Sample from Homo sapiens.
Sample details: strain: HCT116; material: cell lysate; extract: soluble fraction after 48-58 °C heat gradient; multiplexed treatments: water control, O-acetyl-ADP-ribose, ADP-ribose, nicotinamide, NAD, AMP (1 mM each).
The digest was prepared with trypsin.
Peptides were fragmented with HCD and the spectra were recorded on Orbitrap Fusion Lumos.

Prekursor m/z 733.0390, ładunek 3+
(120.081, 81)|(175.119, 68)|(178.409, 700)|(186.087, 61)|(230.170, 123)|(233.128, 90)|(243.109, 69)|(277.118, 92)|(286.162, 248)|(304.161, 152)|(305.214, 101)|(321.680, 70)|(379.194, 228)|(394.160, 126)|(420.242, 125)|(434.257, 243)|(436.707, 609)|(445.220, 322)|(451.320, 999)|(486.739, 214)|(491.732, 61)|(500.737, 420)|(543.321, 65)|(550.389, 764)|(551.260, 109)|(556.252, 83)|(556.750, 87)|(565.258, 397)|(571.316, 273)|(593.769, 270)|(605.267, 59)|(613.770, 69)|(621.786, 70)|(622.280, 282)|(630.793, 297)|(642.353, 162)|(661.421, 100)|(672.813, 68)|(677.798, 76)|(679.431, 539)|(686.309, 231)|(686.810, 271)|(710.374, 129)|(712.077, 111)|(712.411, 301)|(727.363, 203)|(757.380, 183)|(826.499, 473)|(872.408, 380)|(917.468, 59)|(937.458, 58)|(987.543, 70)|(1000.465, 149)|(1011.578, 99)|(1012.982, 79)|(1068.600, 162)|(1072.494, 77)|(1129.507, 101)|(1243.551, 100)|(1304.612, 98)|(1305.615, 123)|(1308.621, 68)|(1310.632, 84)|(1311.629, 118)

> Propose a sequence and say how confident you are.
[TMTpro]-EHADDQEGGQFEVK[TMTpro]
Conf.: near certain

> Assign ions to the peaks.
120.081 is F immonium; 186.087 is internal-GQ; 243.109 is internal-GGQ; 277.118 is internal-FE; 286.162 is b2++; 305.214 is cleaved tag; 321.680 is b3++; 379.194 is b4++; 434.257 is b1; 436.707 is b5++; 451.320 is y1; 491.732 is b6-H2O++; 500.737 is b6++; 543.321 is a2; 550.389 is y2; 556.252 is b7-H2O++; 556.750 is b7-NH3++; 565.258 is b7++; 571.316 is b2; 593.769 is b8++; 613.770 is b9-NH3++; 622.280 is b9++; 642.353 is b3; 661.421 is y3-H2O; 677.798 is b10-NH3++; 679.431 is y3; 686.309 is b10++; 686.810 is b10++ M+1; 727.363 is precursor-NH3+++; 757.380 is b4; 826.499 is y4; 872.408 is b5; 1000.465 is b6; 1011.578 is y6; 1068.600 is y7; 1129.507 is b7; 1243.551 is b9

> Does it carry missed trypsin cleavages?
No, none.

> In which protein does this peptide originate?
Microfibrillar-associated protein 3-like (MFAP3L, O75121), residues 328 to 341.

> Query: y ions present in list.
y1, y2, y3, y4, y6 and y7.

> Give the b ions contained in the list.
b1, b2, b3, b4, b5, b6, b7, b8, b9 and b10.